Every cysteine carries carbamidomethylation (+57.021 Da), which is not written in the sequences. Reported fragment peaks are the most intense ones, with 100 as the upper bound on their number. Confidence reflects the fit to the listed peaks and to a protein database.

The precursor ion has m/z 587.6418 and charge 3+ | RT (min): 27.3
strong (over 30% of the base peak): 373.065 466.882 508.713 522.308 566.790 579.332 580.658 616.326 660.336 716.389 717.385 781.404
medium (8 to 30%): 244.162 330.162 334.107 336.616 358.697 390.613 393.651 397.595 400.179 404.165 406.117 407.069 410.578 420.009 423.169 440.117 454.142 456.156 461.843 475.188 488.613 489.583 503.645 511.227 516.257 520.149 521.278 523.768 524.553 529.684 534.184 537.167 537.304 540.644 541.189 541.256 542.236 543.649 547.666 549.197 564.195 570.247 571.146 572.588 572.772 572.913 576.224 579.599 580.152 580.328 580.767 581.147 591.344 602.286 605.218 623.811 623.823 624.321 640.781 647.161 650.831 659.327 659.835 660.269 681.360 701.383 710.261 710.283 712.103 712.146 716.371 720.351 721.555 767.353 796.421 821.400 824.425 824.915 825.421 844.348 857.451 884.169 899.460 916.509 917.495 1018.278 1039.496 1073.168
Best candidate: ISELSVSESIHGPLHR
Est. probability: 99%
Also possible: none in contention
Elemental formula: C76H125N23O25
Monoisotopic mass: 1759.9217 Da
Error: -10.3 ppm
Explained intensity: 18%
Backbone bonds with an ion: 10 of 15
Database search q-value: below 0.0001
Measured neutral mass: 1759.904 Da
Annotated peaks: 522.308 y4, 579.332 y5, 358.697 y6++, 916.509 y8, 566.790 y10++, 616.326 y11++, 659.835 y12++, 824.425 y15++, 330.162 b3, 716.389 b7, 899.460 y8-NH3, 650.831 y12-H2O++, 716.371 b14-H2O++, 660.336 y12++ isotope

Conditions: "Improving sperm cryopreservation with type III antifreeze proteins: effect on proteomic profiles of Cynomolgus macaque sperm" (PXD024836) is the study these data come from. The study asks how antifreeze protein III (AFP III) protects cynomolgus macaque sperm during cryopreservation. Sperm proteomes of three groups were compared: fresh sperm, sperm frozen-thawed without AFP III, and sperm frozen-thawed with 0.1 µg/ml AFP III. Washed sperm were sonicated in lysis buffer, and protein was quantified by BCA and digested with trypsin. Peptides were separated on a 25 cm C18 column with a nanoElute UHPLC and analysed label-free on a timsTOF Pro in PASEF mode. The digest was prepared with trypsin. Run on timsTOF Pro.